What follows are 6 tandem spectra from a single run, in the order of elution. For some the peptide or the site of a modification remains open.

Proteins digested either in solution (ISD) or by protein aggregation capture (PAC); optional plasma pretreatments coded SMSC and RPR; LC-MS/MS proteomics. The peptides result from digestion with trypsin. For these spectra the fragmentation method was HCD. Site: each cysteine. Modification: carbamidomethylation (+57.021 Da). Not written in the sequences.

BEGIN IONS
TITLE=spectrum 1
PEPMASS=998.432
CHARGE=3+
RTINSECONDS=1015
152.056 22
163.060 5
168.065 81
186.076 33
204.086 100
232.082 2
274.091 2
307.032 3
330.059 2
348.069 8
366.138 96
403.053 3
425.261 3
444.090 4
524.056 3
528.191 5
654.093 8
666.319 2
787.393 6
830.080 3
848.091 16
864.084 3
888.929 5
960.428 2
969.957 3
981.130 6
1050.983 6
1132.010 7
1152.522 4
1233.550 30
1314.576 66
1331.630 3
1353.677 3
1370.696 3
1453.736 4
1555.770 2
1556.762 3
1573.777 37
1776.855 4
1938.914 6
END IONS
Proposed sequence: not identified

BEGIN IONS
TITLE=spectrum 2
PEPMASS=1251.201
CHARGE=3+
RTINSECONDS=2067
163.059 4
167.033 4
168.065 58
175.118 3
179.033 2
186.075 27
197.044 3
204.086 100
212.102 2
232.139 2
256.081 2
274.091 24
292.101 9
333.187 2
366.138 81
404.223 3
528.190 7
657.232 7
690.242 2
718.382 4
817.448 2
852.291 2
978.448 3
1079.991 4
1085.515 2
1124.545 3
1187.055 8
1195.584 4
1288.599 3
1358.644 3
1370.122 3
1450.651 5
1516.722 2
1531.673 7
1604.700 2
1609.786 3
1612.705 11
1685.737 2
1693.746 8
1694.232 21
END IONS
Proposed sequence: ITPNNNGTYACFVSNLATGR plus an N-glycan near 1582 Da; its composition is open
Match confidence: probable, 90%
Assignments:
168.065	ox HexNAc-2H2O
175.118	y_1
186.075	ox HexNAc-H2O
204.086	ox HexNAc
212.102	internal PN
232.139	y_2
333.187	y_3
366.138	ox HexHexNAc
404.223	y_4
528.190	ox Hex2HexNAc
718.382	y_7
817.448	y_8
978.448	y_18^2+
1085.515	Y0^2+
1124.545	y_10
1187.055	Y1^2+
1195.584	y_11
1288.599	Y2^2+
1358.644	y_12
1450.651	Y4^2+
1516.722	y_14
1531.673	Y5^2+

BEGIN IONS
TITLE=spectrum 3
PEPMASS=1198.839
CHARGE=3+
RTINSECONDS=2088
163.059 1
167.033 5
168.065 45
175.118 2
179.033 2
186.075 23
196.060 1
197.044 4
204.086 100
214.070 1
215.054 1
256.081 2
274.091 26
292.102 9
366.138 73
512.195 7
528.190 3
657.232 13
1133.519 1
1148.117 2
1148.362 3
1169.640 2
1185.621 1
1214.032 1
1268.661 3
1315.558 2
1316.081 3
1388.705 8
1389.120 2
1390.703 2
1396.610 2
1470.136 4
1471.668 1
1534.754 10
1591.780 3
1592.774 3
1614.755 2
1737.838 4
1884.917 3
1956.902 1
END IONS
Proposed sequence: no confident match

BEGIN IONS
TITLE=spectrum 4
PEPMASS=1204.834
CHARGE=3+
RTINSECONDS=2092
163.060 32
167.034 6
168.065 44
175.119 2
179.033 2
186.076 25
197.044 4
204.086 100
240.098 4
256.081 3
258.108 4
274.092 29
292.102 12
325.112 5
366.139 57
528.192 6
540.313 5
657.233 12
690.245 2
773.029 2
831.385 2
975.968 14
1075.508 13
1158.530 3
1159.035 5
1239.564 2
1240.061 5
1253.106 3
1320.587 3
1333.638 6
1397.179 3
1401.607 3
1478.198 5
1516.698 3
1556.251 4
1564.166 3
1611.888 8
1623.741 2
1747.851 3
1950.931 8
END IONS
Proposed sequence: none found

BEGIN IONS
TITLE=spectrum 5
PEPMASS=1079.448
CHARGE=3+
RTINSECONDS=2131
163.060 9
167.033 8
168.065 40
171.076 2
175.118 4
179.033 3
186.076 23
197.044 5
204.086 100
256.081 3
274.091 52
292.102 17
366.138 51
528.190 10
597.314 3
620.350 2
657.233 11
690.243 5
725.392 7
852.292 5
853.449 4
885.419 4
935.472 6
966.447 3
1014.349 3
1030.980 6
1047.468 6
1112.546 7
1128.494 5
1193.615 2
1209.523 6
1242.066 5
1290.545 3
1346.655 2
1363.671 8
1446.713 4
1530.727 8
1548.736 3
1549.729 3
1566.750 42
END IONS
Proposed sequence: N(HexNAc3Hex6NeuAc1)NTVWEFANIR
Match confidence: probable, 90%
Calculated monoisotopic mass: 3235.3185 Da | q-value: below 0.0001 | Residues whose order the peaks leave open: N1-V4, W5-E6, F7-I10
Assignments:
168.065	ox HexNAc-2H2O
175.118	y_1
186.076	ox HexNAc-H2O
204.086	ox HexNAc
274.091	ox NeuAc-H2O
292.102	ox NeuAc
366.138	ox HexHexNAc
528.190	ox Hex2HexNAc
620.350	y_5
657.233	ox HexHexNAcNeuAc
885.419	Y2^2+
935.472	y_7
966.447	Y3^2+
1047.468	Y4^2+
1128.494	Y5^2+
1363.671	Y0
1566.750	Y1

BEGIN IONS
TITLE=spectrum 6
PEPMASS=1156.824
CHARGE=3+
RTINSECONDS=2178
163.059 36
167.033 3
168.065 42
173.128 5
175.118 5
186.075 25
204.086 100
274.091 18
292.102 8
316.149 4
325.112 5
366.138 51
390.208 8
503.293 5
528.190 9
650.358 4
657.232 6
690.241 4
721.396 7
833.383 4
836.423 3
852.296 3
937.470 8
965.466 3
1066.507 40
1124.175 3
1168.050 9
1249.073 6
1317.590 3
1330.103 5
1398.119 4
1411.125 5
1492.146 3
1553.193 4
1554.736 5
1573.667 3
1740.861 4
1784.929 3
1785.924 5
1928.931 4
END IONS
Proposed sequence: no peptide assigned